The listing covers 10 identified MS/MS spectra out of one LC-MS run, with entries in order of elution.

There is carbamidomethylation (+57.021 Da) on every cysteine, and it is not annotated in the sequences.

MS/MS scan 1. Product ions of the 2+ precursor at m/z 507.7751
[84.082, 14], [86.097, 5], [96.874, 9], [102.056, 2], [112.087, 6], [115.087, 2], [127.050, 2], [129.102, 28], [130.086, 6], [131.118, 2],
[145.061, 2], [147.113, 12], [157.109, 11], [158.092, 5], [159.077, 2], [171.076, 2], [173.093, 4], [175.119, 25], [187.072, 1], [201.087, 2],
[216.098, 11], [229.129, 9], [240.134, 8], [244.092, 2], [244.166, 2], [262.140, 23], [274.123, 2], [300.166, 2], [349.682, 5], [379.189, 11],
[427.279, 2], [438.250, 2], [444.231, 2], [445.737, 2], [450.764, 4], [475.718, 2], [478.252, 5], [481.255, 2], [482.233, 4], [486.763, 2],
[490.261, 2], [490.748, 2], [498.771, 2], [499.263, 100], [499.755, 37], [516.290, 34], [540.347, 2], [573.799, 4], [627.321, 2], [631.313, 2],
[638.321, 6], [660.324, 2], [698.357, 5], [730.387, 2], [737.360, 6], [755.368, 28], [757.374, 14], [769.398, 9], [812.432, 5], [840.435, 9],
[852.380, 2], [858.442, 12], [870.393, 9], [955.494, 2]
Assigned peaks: y1+ +R at 175.119; y5+ at 516.290; y6+ +D at 631.313; y7+ +V at 730.387; y8+ +Q at 858.442; b4+ at 499.263; b5+ +Q at 627.321; b6+ +A at 698.357; b6++ at 349.682; b7+ +A at 769.398; b8+ +A at 840.435; y1-H2O+ at 157.109; y1-NH3+ at 158.092; y2-NH3+ at 229.129; y3-NH3+ at 300.166; b4-H2O+ at 481.255; b4-NH3+ at 482.233; a8+ at 812.432; precursor-H2O++ at 498.771; DQ-CO internal at 216.098; DQ internal at 244.092; R-NH3 immonium at 112.087
Peptide: RQVDQAAAR
Match confidence: 99%
Other contenders: none close
PTMs: none | Intensity explained: 49% | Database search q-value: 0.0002 | Neutral mass: 1013.536 Da | Order not fixed by the main ion series: none

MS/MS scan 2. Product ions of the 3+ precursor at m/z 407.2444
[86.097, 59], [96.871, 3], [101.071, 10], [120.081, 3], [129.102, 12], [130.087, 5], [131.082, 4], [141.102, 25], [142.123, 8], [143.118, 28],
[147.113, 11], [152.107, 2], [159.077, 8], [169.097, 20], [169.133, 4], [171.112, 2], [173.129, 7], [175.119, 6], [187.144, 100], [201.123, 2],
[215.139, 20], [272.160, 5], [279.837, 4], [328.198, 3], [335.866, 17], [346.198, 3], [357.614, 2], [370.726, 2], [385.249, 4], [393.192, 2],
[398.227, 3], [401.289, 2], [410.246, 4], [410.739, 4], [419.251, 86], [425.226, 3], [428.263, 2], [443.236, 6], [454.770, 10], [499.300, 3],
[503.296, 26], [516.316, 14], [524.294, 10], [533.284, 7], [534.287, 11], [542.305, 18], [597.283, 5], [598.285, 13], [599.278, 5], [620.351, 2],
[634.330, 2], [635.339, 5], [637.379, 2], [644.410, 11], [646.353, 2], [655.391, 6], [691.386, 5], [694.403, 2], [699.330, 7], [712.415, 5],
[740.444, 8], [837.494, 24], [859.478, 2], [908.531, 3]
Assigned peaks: y1+ +K at 147.113; y7+ at 740.444; y7++ at 370.726; y8+ +P at 837.494; y8++ at 419.251; y9+ +A at 908.531; y9++ at 454.770; y10++ +P at 503.296; y10+++ at 335.866; b2+ +TI at 215.139; y1-H2O+ at 129.102; y1-NH3+ at 130.087; y2-NH3+ at 201.123; y3-NH3+ at 272.160; y8-H2O++ at 410.246; y8-NH3++ at 410.739; a2+ at 187.144; PA-CO internal at 141.102; PA internal at 169.097; PPRPTA internal at 620.351; L/I immonium at 86.097
Peptide: TIPAPPRPTAAK
Match confidence: 90%
Other contenders: none close
PTMs: none | Intensity explained: 64% | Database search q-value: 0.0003 | Neutral mass: 1218.711 Da | Order not fixed by the main ion series: T1-I2, P6-A11

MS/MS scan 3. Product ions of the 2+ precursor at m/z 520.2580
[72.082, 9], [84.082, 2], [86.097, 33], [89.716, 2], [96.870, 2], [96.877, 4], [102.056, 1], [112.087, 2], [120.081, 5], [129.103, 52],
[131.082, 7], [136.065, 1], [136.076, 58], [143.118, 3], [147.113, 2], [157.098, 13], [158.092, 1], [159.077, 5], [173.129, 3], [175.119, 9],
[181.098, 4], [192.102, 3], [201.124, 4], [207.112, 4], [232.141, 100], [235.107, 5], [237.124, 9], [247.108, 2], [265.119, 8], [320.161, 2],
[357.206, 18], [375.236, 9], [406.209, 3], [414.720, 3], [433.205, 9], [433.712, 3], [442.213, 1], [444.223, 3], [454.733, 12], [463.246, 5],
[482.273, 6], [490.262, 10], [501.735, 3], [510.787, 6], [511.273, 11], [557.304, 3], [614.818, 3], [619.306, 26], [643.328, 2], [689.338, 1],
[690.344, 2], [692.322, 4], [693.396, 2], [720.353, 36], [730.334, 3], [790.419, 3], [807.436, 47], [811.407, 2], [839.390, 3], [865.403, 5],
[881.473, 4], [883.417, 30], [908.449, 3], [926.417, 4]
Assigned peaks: y1+ +R at 175.119; y3+ +SI at 375.236; y4+ +D at 490.262; y5+ +E at 619.306; y6+ +T at 720.353; y7+ +Y at 883.417; y7++ at 442.213; b2+ +GV at 157.098; b3+ +Y at 320.161; b8+ at 865.403; y1-NH3+ at 158.092; y4-NH3++ at 237.124; y7-H2O++ at 433.205; a2+ at 129.103; SI-CO internal at 173.129; SI internal at 201.124; YT-H2O internal at 247.108; YT internal at 265.119; V immonium at 72.082; L/I immonium at 86.097; E immonium at 102.056; R-NH3 immonium at 112.087; Y immonium at 136.076
Peptide: GVYTEDSIR
Match confidence: 99%
Other contenders: none close
PTMs: none | Intensity explained: 52% | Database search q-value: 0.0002 | Neutral mass: 1038.501 Da | Order not fixed by the main ion series: G1-V2, S7-I8

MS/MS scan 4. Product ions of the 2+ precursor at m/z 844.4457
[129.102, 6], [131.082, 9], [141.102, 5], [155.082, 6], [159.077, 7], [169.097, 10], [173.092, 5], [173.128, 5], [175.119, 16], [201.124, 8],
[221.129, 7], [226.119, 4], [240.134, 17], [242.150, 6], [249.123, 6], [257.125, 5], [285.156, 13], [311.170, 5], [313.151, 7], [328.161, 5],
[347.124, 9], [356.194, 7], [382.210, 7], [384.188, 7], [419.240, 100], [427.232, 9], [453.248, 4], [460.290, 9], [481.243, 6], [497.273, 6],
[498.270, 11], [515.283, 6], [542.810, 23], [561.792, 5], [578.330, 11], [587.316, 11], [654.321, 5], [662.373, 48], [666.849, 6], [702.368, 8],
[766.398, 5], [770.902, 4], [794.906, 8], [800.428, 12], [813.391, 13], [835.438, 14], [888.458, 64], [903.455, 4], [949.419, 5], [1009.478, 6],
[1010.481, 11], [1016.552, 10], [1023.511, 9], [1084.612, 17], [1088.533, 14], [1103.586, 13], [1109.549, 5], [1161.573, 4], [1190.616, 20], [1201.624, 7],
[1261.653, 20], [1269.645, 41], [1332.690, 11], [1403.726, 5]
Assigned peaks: y1+ +R at 175.119; y3+ +PF at 419.240; y8+ at 888.458; y9+ +K at 1016.552; y10+ +S at 1103.586; y11+ +S at 1190.616; y12+ +A at 1261.653; y13+ +A at 1332.690; y13++ at 666.849; y14+ +A at 1403.726; y14++ at 702.368; y15++ +Q at 766.398; y16++ +G at 794.906; b3+ +VGQ at 285.156; b4+ +A at 356.194; b5+ +A at 427.232; b6+ +A at 498.270; b9+ +SSK at 800.428; b14+ at 1269.645; b6-NH3+ at 481.243; b8-H2O+ at 654.321; a2+ at 129.102; precursor-H2O++ at 835.438; AS-CO internal at 131.082; PG internal at 155.082; AS internal at 159.077; SI-CO internal at 173.128; SI internal at 201.124; GQA internal at 257.125; GQAA internal at 328.161
Peptide: VGQAAASSKPGSIDPFR
Match confidence: 99%
Other contenders: none close
PTMs: none | Intensity explained: 59% | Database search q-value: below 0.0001 | Neutral mass: 1686.877 Da | Order not fixed by the main ion series: P10-D14, P15-F16

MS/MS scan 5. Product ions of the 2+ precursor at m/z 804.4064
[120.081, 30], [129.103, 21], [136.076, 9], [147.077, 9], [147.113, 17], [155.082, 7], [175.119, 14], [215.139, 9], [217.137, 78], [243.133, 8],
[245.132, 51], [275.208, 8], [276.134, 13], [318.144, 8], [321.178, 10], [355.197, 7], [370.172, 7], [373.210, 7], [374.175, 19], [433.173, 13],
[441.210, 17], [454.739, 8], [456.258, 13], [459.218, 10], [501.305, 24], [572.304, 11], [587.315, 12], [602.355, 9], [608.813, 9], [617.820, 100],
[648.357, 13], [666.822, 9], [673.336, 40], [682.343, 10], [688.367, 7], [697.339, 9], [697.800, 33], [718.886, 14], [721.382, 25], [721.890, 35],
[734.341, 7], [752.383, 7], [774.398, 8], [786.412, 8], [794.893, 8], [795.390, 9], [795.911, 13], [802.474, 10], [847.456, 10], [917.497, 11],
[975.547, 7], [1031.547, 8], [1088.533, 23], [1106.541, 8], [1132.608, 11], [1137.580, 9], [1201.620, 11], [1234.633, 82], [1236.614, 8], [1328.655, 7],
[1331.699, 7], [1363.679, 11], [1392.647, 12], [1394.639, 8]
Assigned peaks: y1+ +K at 147.113; y2+ +K at 275.208; y4+ +PE at 501.305; y5+ +T at 602.355; y7+ +SL at 802.474; y8+ +D at 917.497; y10+ +GY at 1137.580; y11+ +P at 1234.633; y11++ at 617.820; y12+ +E at 1363.679; y12++ at 682.343; b2+ +MI at 245.132; b3+ +E at 374.175; y1-H2O+ at 129.103; y11-H2O++ at 608.813; y12-H2O++ at 673.336; a2+ at 217.137; PG internal at 155.082; LT internal at 215.139; IE internal at 243.133; PGY internal at 318.144; PEK internal at 355.197; PGYD internal at 433.173; Y immonium at 136.076
Peptide: MIEPGYDSLTPEKK
Match confidence: 99%
Other contenders: none close
PTMs: none | Intensity explained: 54% | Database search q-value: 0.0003 | Neutral mass: 1606.798 Da | Order not fixed by the main ion series: M1-I2, G5-Y6, S8-L9, P11-E12

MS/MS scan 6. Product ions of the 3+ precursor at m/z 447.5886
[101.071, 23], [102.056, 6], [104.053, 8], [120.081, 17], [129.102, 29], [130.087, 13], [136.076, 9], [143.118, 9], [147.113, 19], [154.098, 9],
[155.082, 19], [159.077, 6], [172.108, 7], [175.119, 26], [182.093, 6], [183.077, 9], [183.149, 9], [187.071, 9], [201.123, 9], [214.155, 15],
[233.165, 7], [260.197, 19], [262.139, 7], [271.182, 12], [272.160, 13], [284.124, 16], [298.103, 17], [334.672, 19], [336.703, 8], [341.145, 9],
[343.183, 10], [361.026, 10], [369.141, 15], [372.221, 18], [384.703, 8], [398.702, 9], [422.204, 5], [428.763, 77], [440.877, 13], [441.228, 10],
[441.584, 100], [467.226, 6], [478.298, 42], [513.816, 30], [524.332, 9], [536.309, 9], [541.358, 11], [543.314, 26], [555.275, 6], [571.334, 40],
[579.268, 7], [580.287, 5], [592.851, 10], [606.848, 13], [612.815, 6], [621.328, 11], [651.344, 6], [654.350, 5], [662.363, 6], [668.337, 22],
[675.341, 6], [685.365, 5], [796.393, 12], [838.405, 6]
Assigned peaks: y1+ +R at 175.119; y4+ +PLR at 541.358; y4++ at 271.182; y5++ +M at 336.703; y6++ +A at 372.221; y7++ +L at 428.763; y8++ +V at 478.298; y9++ +A at 513.816; y10++ +D at 571.334; y11++ +A at 606.848; y4-NH3+ at 524.332; b2-H2O+ at 182.093; b2-NH3+ at 183.077; b3-NH3+ at 298.103; b4-NH3+ at 369.141; b5-H2O+ at 467.226; b7-H2O+ at 651.344; a1+ at 101.071; a2+ at 172.108; precursor-H2O+++ at 441.584; AD-CO internal at 159.077; AD internal at 187.071; M immonium at 104.053
Peptide: QADAVLAMPLRR
Match confidence: 99%
Other contenders: none close
PTMs: none | Intensity explained: 52% | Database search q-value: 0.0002 | Neutral mass: 1339.744 Da | Order not fixed by the main ion series: P9-R11

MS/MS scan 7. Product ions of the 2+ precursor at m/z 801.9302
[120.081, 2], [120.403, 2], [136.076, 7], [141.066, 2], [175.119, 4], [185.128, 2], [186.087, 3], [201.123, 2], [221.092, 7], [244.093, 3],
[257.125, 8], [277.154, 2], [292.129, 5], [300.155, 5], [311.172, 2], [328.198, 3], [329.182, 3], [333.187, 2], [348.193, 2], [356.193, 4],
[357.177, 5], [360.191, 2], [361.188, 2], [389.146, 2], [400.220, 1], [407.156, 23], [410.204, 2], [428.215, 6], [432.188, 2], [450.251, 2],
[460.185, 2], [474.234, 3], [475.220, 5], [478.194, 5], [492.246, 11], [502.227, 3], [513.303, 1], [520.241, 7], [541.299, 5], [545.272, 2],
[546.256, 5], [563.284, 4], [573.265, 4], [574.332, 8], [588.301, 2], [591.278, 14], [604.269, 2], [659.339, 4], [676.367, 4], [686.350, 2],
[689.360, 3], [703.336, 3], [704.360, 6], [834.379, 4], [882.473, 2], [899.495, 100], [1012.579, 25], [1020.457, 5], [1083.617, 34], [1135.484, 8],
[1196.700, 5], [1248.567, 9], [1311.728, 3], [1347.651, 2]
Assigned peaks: y1+ +R at 175.119; y3+ +SA at 333.187; y5+ +QL at 574.332; y6+ +D at 689.360; y8+ +PL at 899.495; y8++ at 450.251; y9+ +L at 1012.579; y10+ +A at 1083.617; y11+ +I at 1196.700; y12+ +D at 1311.728; b2+ +YG at 221.092; b3+ +A at 292.129; b4+ +D at 407.156; b5+ +I at 520.241; b6+ +A at 591.278; b7+ +L at 704.360; y8-NH3+ at 882.473; b4-H2O+ at 389.146; b5-H2O+ at 502.227; b6-H2O+ at 573.265; b7-H2O+ at 686.350; a5+ at 492.246; a6+ at 563.284; a7+ at 676.367; IA internal at 185.128; LS internal at 201.123; DQ internal at 244.093; ADI internal at 300.155; QLS-H2O internal at 311.172; QLS internal at 329.182; LDQ internal at 357.177; QLSA internal at 400.220; Y immonium at 136.076
Peptide: YGADIALPLDQLSAR
Match confidence: 99%
Other contenders: none close
PTMs: none | Intensity explained: 74% | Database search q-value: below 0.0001 | Neutral mass: 1601.846 Da | Order not fixed by the main ion series: Y1-G2, P8-L9, Q11-L12, S13-A14
Probable co-eluting peptide: GGAAVLDWMVQDGER/2 at m/z 802.38, with b3+ at 186.087; b4+ at 257.125; b5+ at 356.193; y5+ at 604.269; y6+ at 703.336; y7+ at 834.379; y8+ at 1020.457; y9+ at 1135.484; y10+ at 1248.567

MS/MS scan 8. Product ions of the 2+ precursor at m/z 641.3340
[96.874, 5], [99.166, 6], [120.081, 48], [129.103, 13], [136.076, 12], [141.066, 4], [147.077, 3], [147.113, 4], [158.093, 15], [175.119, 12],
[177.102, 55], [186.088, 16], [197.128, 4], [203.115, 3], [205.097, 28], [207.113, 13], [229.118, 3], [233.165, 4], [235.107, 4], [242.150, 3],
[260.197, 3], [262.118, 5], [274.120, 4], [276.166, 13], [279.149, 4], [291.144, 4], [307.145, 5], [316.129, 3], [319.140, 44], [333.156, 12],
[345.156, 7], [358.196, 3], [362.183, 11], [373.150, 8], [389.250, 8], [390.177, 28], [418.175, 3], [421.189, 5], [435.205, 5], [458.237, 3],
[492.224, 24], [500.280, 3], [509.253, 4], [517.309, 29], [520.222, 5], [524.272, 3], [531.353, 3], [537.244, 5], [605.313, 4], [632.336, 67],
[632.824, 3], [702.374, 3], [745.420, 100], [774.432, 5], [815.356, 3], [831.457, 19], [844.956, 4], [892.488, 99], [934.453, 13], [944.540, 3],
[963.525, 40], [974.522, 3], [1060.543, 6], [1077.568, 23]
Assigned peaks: y1+ +R at 175.119; y2+ +T at 276.166; y3+ +I at 389.250; y4+ +Q at 517.309; y5+ +D at 632.336; y6+ +I at 745.420; y7+ +F at 892.488; y8+ +A at 963.525; y9+ +N at 1077.568; b2+ +GF at 205.097; b3+ +N at 319.140; b4+ +A at 390.177; b5+ +F at 537.244; y1-NH3+ at 158.093; y4-NH3+ at 500.280; y9-NH3+ at 1060.543; b4-NH3+ at 373.150; b5-NH3+ at 520.222; a2+ at 177.102; a3+ at 291.144; a4+ at 362.183; a5+ at 509.253; precursor-NH3++ at 632.824; NA internal at 186.088; ID internal at 229.118; FN internal at 262.118; FNA internal at 333.156; F immonium at 120.081
Peptide: GFNAFIDQITR
Match confidence: 99%
Other contenders: none close
PTMs: none | Intensity explained: 77% | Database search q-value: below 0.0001 | Neutral mass: 1280.653 Da | Order not fixed by the main ion series: G1-F2
Probable co-eluting peptide: AAVSADSSGSFIGGGELASLK/3 at m/z 641.99, with y1+ at 147.113; b3+ at 242.150; y2+ at 260.197; y5+ at 531.353; y8+ at 774.432; y9+ at 831.457; y10+ at 944.540

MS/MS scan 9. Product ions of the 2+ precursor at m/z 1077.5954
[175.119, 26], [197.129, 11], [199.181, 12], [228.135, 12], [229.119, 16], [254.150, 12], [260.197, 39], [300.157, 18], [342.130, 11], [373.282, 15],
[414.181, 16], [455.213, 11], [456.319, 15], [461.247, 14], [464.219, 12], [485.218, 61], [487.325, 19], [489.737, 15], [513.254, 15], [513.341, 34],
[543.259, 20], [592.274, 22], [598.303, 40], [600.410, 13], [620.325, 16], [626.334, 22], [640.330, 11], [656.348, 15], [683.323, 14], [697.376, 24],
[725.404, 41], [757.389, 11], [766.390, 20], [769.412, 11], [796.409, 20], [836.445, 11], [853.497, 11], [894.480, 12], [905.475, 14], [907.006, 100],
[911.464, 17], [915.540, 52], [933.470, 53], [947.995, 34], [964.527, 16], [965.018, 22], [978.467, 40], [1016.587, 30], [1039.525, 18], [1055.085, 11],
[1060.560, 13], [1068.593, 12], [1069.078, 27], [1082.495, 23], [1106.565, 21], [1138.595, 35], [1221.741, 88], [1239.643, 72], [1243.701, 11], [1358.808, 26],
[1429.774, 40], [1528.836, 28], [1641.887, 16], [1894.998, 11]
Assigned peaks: y2+ +LK at 260.197; y4+ +PV at 456.319; y5+ +G at 513.341; y11+ at 1221.741; y12+ +H at 1358.808; y16++ at 907.006; y17++ +D at 964.527; b6+ at 683.323; b7+ +L at 796.409; b8+ +H at 933.470; b14+ at 1641.887; b17+ +GPV at 1894.998; b17++ at 947.995; a2+ at 199.181; a8+ at 905.475; precursor-H2O++ at 1068.593; precursor-NH3++ at 1069.078; GPV internal at 254.150; PDE internal at 342.130; PDEL internal at 455.213; PDELH internal at 592.274
Peptide: LLDPDELHPLAQWLGPVLK
Match confidence: 90%
Other contenders: none close
PTMs: none | Intensity explained: 38% | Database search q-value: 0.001 | Neutral mass: 2153.176 Da | Order not fixed by the main ion series: P4-E6, P9-L14, P16-V17, L18-K19

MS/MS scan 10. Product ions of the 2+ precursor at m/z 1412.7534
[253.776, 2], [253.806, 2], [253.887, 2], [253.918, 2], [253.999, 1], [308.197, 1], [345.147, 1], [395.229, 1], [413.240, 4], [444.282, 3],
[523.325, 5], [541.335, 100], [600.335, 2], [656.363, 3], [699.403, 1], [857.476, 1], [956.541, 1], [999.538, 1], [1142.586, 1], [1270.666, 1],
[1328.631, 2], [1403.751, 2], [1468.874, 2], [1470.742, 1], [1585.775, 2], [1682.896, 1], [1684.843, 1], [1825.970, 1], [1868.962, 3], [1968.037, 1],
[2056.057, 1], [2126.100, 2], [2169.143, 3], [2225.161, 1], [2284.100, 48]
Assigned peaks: y4+ at 444.282; y5+ +P at 541.335; y6+ +D at 656.363; y9+ +TEI at 999.538; y11+ +RD at 1270.666; y13+ +AE at 1470.742; y15+ +VL at 1682.896; y17+ +GE at 1868.962; y18+ +V at 1968.037; y20+ +SA at 2126.100; y21+ +V at 2225.161; b6+ at 600.335; b7+ +V at 699.403; b9+ +SA at 857.476; b10+ +V at 956.541; b18+ at 1825.970; b20+ +TE at 2056.057; b21+ +I at 2169.143; y5-H2O+ at 523.325; precursor-H2O++ at 1403.751; PPL internal at 308.197; PPLS internal at 395.229; EVLA internal at 413.240
Peptide: LTASQVVSAVGEVLAERDTEIDPPLSK
Match confidence: 90%
Other contenders: none close
PTMs: none | Intensity explained: 69% | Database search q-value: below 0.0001 | Neutral mass: 2823.492 Da | Order not fixed by the main ion series: L1-V6, S8-A9, G11-E12, V13-L14, A15-E16, R17-D18, T19-E20, P24-K27

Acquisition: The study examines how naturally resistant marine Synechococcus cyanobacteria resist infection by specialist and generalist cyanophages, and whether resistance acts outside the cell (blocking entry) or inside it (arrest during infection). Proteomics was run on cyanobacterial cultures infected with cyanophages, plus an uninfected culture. The sample: organism: Synechococcus; treatment: cyanophage infection. Digested with trypsin. Instrument = Q Exactive; fragmentation = HCD.